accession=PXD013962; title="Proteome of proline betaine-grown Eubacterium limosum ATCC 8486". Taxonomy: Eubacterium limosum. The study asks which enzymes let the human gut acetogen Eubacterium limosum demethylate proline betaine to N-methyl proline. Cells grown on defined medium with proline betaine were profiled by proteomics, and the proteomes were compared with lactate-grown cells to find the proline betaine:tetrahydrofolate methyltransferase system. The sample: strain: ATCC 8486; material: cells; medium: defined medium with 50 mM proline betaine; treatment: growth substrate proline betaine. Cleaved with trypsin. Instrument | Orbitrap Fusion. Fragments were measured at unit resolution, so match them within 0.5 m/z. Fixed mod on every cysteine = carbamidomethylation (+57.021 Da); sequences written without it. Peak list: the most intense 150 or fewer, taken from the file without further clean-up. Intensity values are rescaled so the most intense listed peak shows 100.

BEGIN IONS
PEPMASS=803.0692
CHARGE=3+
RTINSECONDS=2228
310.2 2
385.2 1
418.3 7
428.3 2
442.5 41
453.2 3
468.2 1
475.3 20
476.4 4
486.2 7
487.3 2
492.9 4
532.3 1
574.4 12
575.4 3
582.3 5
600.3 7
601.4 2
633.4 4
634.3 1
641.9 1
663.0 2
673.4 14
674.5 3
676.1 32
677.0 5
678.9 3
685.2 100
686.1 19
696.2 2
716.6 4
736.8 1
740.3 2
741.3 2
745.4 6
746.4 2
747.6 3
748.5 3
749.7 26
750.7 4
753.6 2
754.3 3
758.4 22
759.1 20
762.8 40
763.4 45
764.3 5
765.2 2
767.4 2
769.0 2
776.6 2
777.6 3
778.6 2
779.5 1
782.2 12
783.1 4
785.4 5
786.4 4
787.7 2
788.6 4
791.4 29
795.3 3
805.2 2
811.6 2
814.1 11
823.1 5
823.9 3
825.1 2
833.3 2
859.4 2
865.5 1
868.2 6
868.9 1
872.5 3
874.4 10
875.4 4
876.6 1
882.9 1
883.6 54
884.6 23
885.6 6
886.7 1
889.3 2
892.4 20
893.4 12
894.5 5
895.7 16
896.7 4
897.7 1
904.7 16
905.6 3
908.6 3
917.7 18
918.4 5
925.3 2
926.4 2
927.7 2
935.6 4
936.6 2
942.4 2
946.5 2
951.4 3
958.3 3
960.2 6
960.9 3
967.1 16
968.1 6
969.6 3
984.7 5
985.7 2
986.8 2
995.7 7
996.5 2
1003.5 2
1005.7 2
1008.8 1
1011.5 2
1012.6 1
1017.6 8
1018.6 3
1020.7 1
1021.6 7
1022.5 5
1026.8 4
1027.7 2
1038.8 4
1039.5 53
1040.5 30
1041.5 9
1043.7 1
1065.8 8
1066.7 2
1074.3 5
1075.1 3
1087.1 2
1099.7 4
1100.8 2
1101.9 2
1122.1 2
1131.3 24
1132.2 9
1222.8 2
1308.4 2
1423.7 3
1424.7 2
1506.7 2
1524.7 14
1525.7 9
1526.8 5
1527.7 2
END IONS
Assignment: ELLDEYEFPGDDTPIVVGSALK - very strong
Modifications: none | Formula: C109H167N23O38 | Mass error: +0.6 ppm | Protein match: Elongation factor Tu (tuf, A0AAC9QSY0)
Assigned peaks:
y4: 418.3
y5: 475.3
y6: 574.4
y7: 673.4
y9: 883.6
y9^2: 442.5
y10: 984.7
y11: 1099.7
y14^2: 685.2
y15^2: 758.4
y16^2: 823.1
y17^2: 904.7
b5: 600.3
b6: 763.4
b7: 892.4
b8: 1039.5
b12: 1423.7
b13: 1524.7
b13^2: 762.8
b16^2: 917.7
b17^2: 967.1
y14-H2O^2: 676.1
y16-H2O^2: 814.1
y17-H2O^2: 895.7
y19-H2O^2: 1017.6
b4-H2O: 453.2
b5-H2O: 582.3
b6-H2O: 745.4
b7-H2O: 874.4
b20-H2O^2: 1065.8
b21^2 or y21-NH3^2: 1131.3
y5 13C: 476.4
y6 13C: 575.4
b5 13C: 601.4
y7 13C: 674.5
b6-H2O 13C: 746.4
b6 13C: 764.3
b7-H2O 13C: 875.4
y9 13C: 884.6
b7 13C: 893.4
y10 13C: 985.7
b8 13C: 1040.5
y11 13C: 1100.8
b12 13C: 1424.7
b13 13C: 1525.7